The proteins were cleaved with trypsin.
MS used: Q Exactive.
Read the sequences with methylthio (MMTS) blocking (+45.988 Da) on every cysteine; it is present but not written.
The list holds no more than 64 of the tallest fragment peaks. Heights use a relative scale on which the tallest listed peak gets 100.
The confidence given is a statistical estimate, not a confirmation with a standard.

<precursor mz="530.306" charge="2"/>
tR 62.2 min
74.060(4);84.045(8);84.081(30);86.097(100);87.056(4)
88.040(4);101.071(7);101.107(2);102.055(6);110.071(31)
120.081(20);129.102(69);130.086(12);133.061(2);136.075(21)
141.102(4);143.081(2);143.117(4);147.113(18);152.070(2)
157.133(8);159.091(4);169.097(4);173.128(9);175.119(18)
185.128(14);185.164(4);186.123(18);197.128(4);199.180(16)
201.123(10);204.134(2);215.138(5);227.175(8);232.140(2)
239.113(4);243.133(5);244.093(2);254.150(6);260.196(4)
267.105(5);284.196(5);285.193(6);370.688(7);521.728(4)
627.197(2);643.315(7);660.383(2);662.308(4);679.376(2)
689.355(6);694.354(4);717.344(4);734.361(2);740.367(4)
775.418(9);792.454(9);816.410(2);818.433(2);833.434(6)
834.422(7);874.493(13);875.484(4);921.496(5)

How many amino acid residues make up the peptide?
Length: 10 residues.

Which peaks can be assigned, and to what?
86.097 imm L/I; 129.102 y1-H2O; 84.081 imm K-NH3; 147.113 y1; 186.123 b2; 874.493 y8; 130.086 y1-NH3; 775.418 y7; 84.045 imm E-H2O; 102.055 imm E; 285.193 b3; 260.196 y2; 169.097 b2-NH3; 88.040 imm D; 101.107 imm K

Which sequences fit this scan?
GKVDELSALK - 99%